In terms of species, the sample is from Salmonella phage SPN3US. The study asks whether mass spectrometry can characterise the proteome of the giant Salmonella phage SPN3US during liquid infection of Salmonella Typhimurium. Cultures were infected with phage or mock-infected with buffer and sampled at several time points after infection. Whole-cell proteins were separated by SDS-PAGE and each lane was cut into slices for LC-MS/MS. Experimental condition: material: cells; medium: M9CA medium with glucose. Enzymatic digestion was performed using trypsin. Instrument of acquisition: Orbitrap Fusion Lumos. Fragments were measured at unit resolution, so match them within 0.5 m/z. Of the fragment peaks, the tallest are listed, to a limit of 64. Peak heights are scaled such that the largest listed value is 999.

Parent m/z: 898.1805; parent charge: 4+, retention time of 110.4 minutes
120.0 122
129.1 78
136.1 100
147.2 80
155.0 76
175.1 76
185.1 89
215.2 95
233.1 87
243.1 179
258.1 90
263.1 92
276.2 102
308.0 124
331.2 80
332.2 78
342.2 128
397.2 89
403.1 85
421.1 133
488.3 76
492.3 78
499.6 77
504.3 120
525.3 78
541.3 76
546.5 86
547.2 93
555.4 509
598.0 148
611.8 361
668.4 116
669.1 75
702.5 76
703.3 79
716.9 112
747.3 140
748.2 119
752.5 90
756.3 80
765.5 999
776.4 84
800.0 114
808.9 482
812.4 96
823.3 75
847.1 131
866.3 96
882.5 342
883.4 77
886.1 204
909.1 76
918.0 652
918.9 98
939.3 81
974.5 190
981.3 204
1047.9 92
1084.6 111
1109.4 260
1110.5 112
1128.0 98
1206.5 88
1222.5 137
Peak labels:
| m/z | ion |
|---|---|
| 147.2 | y1 |
| 276.2 | y2 |
| 547.2 | y4 |
| 747.3 | y6 |
| 716.9 | y13^2 |
| 765.5 | y14^2 |
| 808.9 | y15^2 |
| 1047.9 | y19^2 |
| 752.5 | y20^3 |
| 981.3 | b8 |
| 1109.4 | b9 |
| 555.4 | b9^2 |
| 1222.5 | b10 |
| 611.8 | b10^2 |
| 129.1 | y1-H2O |
| 258.1 | y2-H2O |
| 668.4 | b11^2 or y12^2 |
| 1128.0 | y20^2 or b19^2 |
| 1110.5 | b9+i |
Proposed peptide: DM[Oxidation]IQNHLLQILC[Carbamidomethyl]M[Dioxidation]IAMSPPSDLSADSIRDEK (0.45) / DM[Oxidation]IQNHLLQILC[Carbamidomethyl]MIAM[Dioxidation]SPPSDLSADSIRDEK (0.40)
These differ only in where the modification sits.
Observed mass: 3588.693 Da